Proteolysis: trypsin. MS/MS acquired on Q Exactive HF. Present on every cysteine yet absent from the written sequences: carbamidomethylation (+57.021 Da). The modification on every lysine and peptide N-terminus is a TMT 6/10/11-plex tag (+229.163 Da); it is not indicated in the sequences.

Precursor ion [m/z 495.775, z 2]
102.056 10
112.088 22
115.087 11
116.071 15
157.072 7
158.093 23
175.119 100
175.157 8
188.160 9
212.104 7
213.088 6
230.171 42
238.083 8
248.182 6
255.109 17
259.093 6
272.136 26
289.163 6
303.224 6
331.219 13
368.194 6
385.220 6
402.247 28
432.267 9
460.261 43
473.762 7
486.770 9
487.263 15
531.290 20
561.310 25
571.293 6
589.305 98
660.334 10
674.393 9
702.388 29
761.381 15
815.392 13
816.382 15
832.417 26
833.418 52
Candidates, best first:
1. TEEAVGR, moderate
Precursor neutral mass: 989.535 Da
Matched peaks:
E immonium: 102.06
R-17 immonium: 112.09
y1-17: 158.09
y1: 175.12
tag ion: 230.17
internal EE: 259.09
a1: 303.22
b1: 331.22
y4-17: 385.22
y4: 402.25
a2: 432.27
b2: 460.26
precursor-18^2: 486.77
precursor-17^2: 487.26
y5: 531.29
a3: 561.31
b3-18: 571.29
b3: 589.31